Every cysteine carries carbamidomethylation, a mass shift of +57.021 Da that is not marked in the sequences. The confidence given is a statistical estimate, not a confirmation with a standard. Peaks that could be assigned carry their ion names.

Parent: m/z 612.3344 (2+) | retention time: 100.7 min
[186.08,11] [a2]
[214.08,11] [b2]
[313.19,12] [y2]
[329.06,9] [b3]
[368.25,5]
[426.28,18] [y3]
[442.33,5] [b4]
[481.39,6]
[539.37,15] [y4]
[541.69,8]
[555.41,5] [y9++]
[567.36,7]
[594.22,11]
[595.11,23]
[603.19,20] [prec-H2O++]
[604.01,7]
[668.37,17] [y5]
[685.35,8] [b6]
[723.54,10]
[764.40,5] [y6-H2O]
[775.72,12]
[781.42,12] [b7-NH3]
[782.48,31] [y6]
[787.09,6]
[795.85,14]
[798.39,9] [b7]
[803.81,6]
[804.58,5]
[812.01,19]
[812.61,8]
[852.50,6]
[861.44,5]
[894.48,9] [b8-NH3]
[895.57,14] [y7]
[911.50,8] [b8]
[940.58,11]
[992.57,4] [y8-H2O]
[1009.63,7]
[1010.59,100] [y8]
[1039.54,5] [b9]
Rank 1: NVDLNELLQR(+10.01) (near certain, 99%)
PTMs: a heavy SILAC label on R10
Monoisotopic mass: 1222.6545 Da
Mass error: -0.2 ppm
Intensity explained: 65%
Backbone bonds with an ion: 9 of 9
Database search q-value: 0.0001
From protein: Iron-sulfur cluster repair protein ScdA (scdA, A6QDN3)
Neutral mass: 1222.654 Da
Residues the ladder does not order: none

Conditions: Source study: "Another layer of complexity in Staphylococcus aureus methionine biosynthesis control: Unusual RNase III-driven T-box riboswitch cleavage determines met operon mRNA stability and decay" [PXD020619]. In terms of species, the sample is from Staphylococcus aureus subsp. aureus str. Newman. enzyme=trypsin. Fragmentation was done with CID. Fragment m/z values are accurate only to about 0.5.